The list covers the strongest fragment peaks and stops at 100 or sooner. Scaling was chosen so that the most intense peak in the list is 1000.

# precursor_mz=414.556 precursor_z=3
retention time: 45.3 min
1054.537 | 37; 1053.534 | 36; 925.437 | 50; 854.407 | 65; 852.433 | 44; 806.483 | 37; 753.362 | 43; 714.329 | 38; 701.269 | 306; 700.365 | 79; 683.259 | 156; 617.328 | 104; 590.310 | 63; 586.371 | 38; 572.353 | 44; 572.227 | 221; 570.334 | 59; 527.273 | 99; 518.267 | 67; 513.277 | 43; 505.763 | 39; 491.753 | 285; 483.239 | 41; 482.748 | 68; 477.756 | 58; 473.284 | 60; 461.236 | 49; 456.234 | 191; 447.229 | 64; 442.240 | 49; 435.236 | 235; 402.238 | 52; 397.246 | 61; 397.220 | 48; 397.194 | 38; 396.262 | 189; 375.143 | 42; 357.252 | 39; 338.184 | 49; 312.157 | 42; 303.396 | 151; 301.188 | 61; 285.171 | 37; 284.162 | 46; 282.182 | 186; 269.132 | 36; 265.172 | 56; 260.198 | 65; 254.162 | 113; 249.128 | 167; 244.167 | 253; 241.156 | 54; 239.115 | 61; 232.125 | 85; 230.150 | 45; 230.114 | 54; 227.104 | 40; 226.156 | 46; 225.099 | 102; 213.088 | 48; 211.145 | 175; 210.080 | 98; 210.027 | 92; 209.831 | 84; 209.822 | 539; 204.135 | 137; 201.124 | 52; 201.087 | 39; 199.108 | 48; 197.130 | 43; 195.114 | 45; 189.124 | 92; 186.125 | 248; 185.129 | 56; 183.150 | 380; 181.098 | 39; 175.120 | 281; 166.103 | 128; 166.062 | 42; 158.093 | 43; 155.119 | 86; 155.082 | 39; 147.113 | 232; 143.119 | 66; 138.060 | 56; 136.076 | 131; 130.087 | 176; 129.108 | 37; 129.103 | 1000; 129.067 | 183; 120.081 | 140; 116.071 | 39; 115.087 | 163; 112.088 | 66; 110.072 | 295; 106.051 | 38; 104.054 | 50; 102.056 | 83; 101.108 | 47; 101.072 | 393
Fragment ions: 189.124: y2 | 230.150: b2 | 456.234: b8++ | 491.753: b9++ | 1053.534: b10 | 527.273: b10++ | 447.229: b8-H2O++ | 482.748: b9-H2O++ | 483.239: b9-NH3++ | 518.267: b10-H2O++ | 101.108: a1 | 101.072: imm(Q) | 110.072: imm(H) | 1054.537: b10 isotope
Leading candidate: KTDVTHTQAAVA
Match probability: 30%
Other possibilities: none
Neutral mass: 1240.646 Da

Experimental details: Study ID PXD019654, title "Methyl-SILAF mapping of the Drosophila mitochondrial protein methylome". Taxon: Drosophila melanogaster. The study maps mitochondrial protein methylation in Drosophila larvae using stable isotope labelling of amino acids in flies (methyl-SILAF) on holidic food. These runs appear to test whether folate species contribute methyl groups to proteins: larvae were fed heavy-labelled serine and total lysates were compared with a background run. Enzyme used for proteolysis: trypsin. Fragmentation by HCD.